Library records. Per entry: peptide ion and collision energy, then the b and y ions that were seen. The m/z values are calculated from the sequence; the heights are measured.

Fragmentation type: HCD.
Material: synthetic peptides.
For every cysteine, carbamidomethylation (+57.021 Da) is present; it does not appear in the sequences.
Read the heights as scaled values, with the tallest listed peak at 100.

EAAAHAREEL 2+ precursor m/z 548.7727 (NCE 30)
m=201.087 i=29 b2+, m=272.124 i=34 b3+, m=377.696 i=59 y6++
m=413.214 i=37 y7++, m=448.733 i=93 y8++, m=480.220 i=19 b5+
m=483.225 i=72 b9++, m=484.251 i=49 y9++, m=546.288 i=21 y4+
m=617.325 i=76 y5+, m=754.384 i=100 y6+, m=825.421 i=44 y7+
m=896.458 i=25 y8+

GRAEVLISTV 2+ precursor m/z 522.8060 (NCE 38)
m=118.086 i=14 y1+, m=214.130 i=2 b2+, m=219.134 i=23 y2+
m=285.167 i=1 b3+, m=306.166 i=3 y3+, m=313.685 i=3 b6++
m=414.210 i=14 b4+, m=513.278 i=40 b5+, m=626.362 i=100 b6+
m=739.446 i=25 b7+, m=826.478 i=11 b8+, m=927.526 i=2 b9+

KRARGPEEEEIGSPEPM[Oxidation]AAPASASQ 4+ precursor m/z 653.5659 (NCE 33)
m=147.076 i=46 y1+, m=234.108 i=36 y2+, m=305.146 i=2 y3+
m=392.178 i=3 y4+, m=462.754 i=1 b8++, m=480.579 i=1 b13+++
m=527.275 i=2 b9++, m=555.945 i=2 b15+++, m=560.267 i=11 y6+
m=588.295 i=4 b16+++, m=591.797 i=7 b10++, m=631.305 i=5 y7+
m=637.307 i=6 b17+++, m=648.339 i=5 b11++, m=660.986 i=6 b18+++
m=676.849 i=9 b12++, m=684.665 i=5 b19+++, m=720.365 i=21 b13++
m=768.892 i=2 b14++, m=833.413 i=100 b15++, m=946.430 i=2 y10+
m=955.457 i=2 b17++, m=990.976 i=3 b18++, m=1026.494 i=13 b19++

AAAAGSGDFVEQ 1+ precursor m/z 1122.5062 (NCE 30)
m=143.081 i=19 b2+, m=147.076 i=20 y1+, m=214.119 i=64 b3+
m=276.119 i=38 y2+, m=285.156 i=45 b4+, m=342.177 i=33 b5+
m=375.187 i=19 y3+, m=429.209 i=28 b6+, m=486.231 i=15 b7+
m=522.256 i=21 y4+, m=601.258 i=100 b8+, m=748.326 i=88 b9+
m=838.358 i=14 y8+, m=847.394 i=38 b10+, m=909.395 i=17 y9+
m=976.437 i=11 b11+

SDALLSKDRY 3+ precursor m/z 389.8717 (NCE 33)
m=182.081 i=26 y1+, m=203.066 i=21 b2+, m=274.103 i=4 b3+
m=334.672 i=12 y5++, m=338.182 i=21 y2+, m=391.214 i=27 y6++
m=447.756 i=10 y7++, m=453.209 i=17 y3+, m=483.274 i=8 y8++
m=540.788 i=6 y9++, m=581.304 i=23 y4+, m=668.336 i=100 y5+
m=781.420 i=68 y6+, m=894.504 i=9 y7+

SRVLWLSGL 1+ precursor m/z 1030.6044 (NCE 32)
m=244.140 i=77 b2+, m=276.155 i=25 y3+, m=343.209 i=25 b3+
m=389.239 i=30 y4+, m=456.293 i=48 b4+, m=575.319 i=52 y5+
m=642.372 i=100 b5+, m=755.456 i=55 b6+, m=842.488 i=52 b7+
m=899.510 i=60 b8+

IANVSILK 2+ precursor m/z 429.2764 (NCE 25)
m=147.113 i=6 y1+, m=185.128 i=40 b2+, m=260.197 i=7 y2+
m=299.171 i=7 b3+, m=373.281 i=3 y3+, m=398.240 i=1 b4+
m=460.313 i=16 y4+, m=485.272 i=2 b5+, m=559.381 i=12 y5+
m=598.356 i=2 b6+, m=673.424 i=100 y6+, m=744.461 i=93 y7+

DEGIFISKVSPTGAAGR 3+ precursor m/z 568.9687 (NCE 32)
m=175.119 i=5 y1+, m=232.140 i=2 y2+, m=245.077 i=53 b2+
m=302.098 i=100 b3+, m=303.178 i=4 y3+, m=315.172 i=14 y7++
m=358.688 i=3 y8++, m=374.215 i=4 y4+, m=415.182 i=13 b4+
m=431.236 i=18 y5+, m=445.735 i=1 b8++, m=472.270 i=15 y10++
m=515.786 i=38 y11++, m=532.284 i=17 y6+, m=538.785 i=3 b10++
m=562.251 i=4 b5+, m=572.328 i=20 y12++, m=629.337 i=61 y7+
m=645.862 i=76 y13++, m=675.335 i=3 b6+, m=702.404 i=4 y14++
m=716.369 i=68 y8+, m=730.915 i=30 y15++, m=762.367 i=1 b7+
m=815.437 i=45 y9+, m=943.532 i=6 y10+, m=989.530 i=3 b9+
m=1030.564 i=22 y11+, m=1076.562 i=3 b10+, m=1143.648 i=1 y12+

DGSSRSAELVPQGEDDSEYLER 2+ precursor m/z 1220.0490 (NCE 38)
m=175.119 i=80 y1+, m=260.088 i=4 b3+, m=304.162 i=10 y2+
m=347.120 i=3 b4+, m=417.246 i=8 y3+, m=503.221 i=14 b5+
m=580.309 i=44 y4+, m=590.253 i=7 b6+, m=661.290 i=4 b7+
m=709.352 i=6 y5+, m=790.333 i=33 b8+, m=796.384 i=100 y6+
m=903.417 i=23 b9+, m=911.411 i=47 y7+, m=1002.485 i=42 b10+
m=1026.438 i=10 y8+, m=1046.993 i=5 y18++, m=1162.536 i=83 y21++
m=1212.501 i=6 y10+, m=1227.596 i=4 b12+, m=1413.661 i=5 b14+
m=1437.613 i=34 y12+